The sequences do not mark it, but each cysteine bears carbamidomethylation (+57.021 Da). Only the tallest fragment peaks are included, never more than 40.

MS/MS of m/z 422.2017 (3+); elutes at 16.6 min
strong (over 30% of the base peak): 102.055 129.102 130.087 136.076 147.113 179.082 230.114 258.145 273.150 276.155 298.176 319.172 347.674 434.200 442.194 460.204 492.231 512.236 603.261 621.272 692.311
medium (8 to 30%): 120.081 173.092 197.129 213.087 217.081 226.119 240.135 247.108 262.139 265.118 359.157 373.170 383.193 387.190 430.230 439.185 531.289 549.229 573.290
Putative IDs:
1. DKDTIAESEEK	0.99
Chemical formula: C51H85N13O24
Theoretical neutral mass: 1263.5830 Da
Matched intensity: 55%
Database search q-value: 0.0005
Taxon: Clostridioides difficile
Ion assignments: 102.06 is E immonium, 129.10 is y1-H2O, 130.09 is y1-NH3, 147.11 is y1, 217.08 is internal DT, 226.12 is b2-H2O, 258.15 is y2-H2O, 276.16 is y2, 359.16 is b3, 387.19 is b7 2+, 442.19 is b4-H2O, 460.20 is b4, 492.23 is y4, 573.29 is b5, 603.26 is y5-H2O, 621.27 is y5, 692.31 is y6

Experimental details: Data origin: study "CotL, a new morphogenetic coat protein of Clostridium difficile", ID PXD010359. Organism of origin: Clostridioides difficile 630. The sample: strain: 630; material: spores; extract: total spore proteins, urea 8 M. Protease for the digest: trypsin. Acquisition details: instrument Q Exactive HF, fragmentation HCD.